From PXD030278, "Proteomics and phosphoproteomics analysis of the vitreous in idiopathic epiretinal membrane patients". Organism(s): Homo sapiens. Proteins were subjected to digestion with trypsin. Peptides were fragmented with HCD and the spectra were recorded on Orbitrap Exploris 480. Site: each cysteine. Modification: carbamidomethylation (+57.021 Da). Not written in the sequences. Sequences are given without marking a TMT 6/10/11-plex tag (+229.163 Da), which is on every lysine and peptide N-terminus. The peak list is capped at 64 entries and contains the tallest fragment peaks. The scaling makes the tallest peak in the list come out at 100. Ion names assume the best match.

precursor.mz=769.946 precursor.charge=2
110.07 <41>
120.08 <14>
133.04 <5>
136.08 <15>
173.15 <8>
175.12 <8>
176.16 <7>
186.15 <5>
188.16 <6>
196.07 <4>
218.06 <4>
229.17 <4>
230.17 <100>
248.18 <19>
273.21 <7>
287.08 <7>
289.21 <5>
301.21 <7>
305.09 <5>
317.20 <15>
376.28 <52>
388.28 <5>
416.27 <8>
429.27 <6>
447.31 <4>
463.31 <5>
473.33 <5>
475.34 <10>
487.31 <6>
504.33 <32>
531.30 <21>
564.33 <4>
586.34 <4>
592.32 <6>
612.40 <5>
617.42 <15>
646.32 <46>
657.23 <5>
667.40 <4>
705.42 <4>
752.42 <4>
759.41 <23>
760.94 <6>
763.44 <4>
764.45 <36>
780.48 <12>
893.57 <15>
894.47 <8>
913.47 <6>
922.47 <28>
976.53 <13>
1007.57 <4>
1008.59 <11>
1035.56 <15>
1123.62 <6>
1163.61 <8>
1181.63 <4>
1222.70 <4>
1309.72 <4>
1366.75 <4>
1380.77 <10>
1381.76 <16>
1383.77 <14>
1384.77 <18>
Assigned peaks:
mz,ion
376.28,y1 +K
504.33,y2 +Q
617.42,y3 +I
780.48,y4 +Y
893.57,y5 +L
1008.59,y6 +D
1123.62,y7 +N(deam)
1222.70,y8 +V
317.20,b1 +S
416.27,b2 +V
531.30,b3 +N(deam)
646.32,b4 +D
759.41,b5 +L
922.47,b6 +Y
1035.56,b7 +I
1163.61,b8 +Q
487.31,y2-NH3
763.44,y4-NH3
289.21,a1
388.28,a2
894.47,a6
760.94,p-H2O²⁺
136.08,imm(Y)
230.17,whole tag
Candidates, best first:
* SVN(deam)DLYIQK (confidence 0.99)
PTMs: deamidation on N3
Formula: C64[13C]8H117N13[15N]2O21
Precursor neutral mass: 1537.877 Da
Stretches of unproven order: none